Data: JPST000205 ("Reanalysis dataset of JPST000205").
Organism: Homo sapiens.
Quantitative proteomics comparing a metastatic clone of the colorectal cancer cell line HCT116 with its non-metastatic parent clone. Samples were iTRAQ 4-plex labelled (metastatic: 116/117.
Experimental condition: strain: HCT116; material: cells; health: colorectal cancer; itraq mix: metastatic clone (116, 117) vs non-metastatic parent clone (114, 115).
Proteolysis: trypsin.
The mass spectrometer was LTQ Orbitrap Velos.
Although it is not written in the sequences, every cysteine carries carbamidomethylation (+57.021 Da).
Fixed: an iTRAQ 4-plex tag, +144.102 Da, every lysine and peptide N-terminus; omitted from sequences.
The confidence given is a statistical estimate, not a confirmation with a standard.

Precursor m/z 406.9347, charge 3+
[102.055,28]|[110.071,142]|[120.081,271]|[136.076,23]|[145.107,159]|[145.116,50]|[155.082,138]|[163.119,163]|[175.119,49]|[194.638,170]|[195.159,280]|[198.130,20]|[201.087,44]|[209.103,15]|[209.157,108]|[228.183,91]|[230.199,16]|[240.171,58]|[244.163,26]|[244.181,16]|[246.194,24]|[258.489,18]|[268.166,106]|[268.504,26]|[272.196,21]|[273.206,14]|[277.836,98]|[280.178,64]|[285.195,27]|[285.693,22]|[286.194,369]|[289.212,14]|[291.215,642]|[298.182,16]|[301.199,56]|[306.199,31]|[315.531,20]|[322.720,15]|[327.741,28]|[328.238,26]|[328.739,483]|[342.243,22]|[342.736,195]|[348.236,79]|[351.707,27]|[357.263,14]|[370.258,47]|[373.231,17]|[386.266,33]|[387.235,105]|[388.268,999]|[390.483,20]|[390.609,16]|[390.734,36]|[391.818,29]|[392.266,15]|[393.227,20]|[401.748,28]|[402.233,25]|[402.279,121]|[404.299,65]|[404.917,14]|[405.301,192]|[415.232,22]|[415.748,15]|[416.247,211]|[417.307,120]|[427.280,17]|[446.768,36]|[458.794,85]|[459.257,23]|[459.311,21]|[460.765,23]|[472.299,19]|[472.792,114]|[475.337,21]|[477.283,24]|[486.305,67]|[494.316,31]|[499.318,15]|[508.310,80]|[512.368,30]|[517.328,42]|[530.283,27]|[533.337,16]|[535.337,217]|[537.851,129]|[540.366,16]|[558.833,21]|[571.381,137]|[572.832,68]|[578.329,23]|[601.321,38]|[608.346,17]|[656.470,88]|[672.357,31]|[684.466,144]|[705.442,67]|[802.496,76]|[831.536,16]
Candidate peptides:
#1 KPGIFPK | 99%
Modifications: only the fixed ones
Calculated mass: 1217.7861 Da
Bond coverage: 6 of 6
From protein: La-related protein 7 (LARP7, Q4G0J3)
Protein's organism: Homo sapiens
Measured neutral mass: 1217.782 Da
Stretches of unproven order: none
What each peak is:
120.081  immonium F
155.082  internal-PG
194.638  y2(2+)
209.157  b1(2+)
268.166  internal-PGI
273.206  y1-H2O
286.194  b3(2+)
291.215  y1
342.736  b4(2+)
370.258  y2-H2O
388.268  y2
401.748  y6(2+)
415.232  internal-PGIF
417.307  b1
517.328  y3-H2O
535.337  y3
571.381  b3
656.470  a4
684.466  b4
705.442  y5
802.496  y6
831.536  b5